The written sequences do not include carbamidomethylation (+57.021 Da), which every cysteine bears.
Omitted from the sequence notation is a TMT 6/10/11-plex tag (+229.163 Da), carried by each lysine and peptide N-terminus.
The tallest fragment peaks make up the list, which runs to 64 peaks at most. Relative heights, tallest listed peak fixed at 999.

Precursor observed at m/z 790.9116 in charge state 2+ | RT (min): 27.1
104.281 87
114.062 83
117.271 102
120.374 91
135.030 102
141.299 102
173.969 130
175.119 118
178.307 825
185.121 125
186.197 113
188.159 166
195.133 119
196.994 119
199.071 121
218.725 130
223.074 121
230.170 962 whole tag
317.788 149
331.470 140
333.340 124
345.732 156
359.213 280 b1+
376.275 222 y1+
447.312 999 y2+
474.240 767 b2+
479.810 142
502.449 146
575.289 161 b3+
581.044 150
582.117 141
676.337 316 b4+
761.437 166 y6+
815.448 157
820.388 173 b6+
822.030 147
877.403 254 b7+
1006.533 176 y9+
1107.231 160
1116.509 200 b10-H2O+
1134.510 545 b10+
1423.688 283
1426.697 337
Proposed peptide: EDTTGSGAADAK, probability 0.99
Error: -0.6 ppm; Intensity explained: 52%; Bond coverage: 8 of 11; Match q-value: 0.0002; Cleavage: one end was not made by the enzyme; Residues the ladder does not order: G5-S6, A8-D10

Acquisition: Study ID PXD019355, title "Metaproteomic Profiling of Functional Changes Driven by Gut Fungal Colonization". The sample analysed here came from Mus musculus. Sample conditions: material: jejunal tissue. Protease: trypsin. Precursors were fragmented using HCD; instrument: Orbitrap Fusion Lumos.